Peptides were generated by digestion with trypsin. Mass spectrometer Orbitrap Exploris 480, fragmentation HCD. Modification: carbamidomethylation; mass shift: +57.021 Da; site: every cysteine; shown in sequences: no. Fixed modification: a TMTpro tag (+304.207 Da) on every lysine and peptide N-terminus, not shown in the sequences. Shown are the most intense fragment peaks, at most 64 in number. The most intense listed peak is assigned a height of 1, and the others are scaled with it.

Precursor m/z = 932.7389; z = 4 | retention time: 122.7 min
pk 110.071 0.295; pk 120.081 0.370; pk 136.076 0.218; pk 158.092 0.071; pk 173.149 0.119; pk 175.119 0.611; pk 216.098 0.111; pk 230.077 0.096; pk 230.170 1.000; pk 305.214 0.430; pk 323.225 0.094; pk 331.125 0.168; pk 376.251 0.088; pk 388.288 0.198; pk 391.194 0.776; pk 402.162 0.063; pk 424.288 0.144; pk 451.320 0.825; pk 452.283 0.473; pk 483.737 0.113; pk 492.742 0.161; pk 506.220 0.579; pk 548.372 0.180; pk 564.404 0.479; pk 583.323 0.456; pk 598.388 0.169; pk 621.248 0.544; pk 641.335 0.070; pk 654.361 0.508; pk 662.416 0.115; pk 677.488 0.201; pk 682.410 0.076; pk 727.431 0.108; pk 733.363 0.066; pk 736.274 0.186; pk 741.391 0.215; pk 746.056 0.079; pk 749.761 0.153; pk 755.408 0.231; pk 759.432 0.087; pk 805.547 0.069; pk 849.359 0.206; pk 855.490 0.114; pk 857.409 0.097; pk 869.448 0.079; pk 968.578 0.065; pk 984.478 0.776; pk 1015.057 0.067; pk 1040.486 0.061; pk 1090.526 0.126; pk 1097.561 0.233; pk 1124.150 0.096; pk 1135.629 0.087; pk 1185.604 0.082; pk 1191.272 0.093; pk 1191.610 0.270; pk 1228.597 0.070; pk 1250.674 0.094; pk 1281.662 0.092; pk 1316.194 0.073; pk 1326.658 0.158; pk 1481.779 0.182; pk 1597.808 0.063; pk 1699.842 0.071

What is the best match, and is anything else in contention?
FMATNDLMTELQKDSIKLDDDSER (99%)

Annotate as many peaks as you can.
y3: 391.19
b6: 984.48
y1: 175.12
y4: 506.22
y5: 621.25
b3: 654.36
b1: 452.28
b2: 583.32
cleaved tag: 305.21
F immonium: 120.08
b7: 1097.56
b4: 755.41
y10++: 741.39
y7: 849.36
y6: 736.27
y10: 1481.78
int TND: 331.13
a1: 424.29
int TN: 216.10
int ND: 230.08
y16++: 1250.67
y8: 1281.66
y14++: 1135.63
b5: 869.45
y17++: 1316.19
y1-NH3: 158.09
b12: 1699.84
b8: 1228.60
y8++: 641.34
y12++: 1015.06
int ATND: 402.16

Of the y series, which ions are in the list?
y1, y3, y4, y5, y6, y7, y8, y10, y12, y14, y16 and y17.

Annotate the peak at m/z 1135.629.
The ion observed at m/z 1135.629 is y14++. It represents the last 14 residues (LQKDSIKLDDDSER), charge 2+.

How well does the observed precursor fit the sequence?
The m/z should be 932.7389 in theory, so the error is 0.0 ppm.